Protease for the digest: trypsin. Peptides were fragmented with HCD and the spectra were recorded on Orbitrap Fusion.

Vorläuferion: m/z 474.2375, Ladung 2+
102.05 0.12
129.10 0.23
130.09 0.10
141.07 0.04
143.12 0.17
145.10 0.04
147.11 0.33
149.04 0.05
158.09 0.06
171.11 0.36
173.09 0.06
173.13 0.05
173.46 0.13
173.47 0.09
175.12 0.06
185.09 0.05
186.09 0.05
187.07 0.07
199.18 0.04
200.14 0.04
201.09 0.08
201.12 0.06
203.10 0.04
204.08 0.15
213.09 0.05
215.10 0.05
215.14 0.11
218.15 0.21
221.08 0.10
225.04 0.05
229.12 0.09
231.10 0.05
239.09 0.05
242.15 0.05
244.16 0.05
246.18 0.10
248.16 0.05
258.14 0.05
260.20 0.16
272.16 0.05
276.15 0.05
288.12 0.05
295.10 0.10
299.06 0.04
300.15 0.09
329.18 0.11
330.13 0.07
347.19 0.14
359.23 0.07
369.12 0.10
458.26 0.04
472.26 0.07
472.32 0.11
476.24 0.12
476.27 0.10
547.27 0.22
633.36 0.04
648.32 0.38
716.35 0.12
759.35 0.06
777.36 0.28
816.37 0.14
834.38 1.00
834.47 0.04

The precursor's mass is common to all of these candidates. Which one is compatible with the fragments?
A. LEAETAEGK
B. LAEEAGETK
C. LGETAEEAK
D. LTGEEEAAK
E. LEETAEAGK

Answer: C (LGETAEEAK). Counting the matched b and y ions gives 2 for A, 3 for B, 10 for C, 6 for D and 2 for E.

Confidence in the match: very strong, 99%
Fragment assignments: 147.11 = y1, 218.15 = y2, 347.19 = y3, 476.24 = y4, 547.27 = y5, 648.32 = y6, 777.36 = y7, 834.38 = y8, 171.11 = b2, 300.15 = b3, 129.10 = y1-H2O, 130.09 = y1-NH3, 200.14 = y2-H2O, 201.12 = y2-NH3, 329.18 = y3-H2O, 759.35 = y7-H2O, 816.37 = y8-H2O, 143.12 = a2, 272.16 = a3, 145.10 = int TA-CO, 173.09 = int TA, 187.07 = int GE, 201.09 = int AE, 203.10 = int ET-CO, 213.09 = int ET-H2O, 231.10 = int ET, 288.12 = int GET, 330.13 = int AEE, 102.05 = Imm-E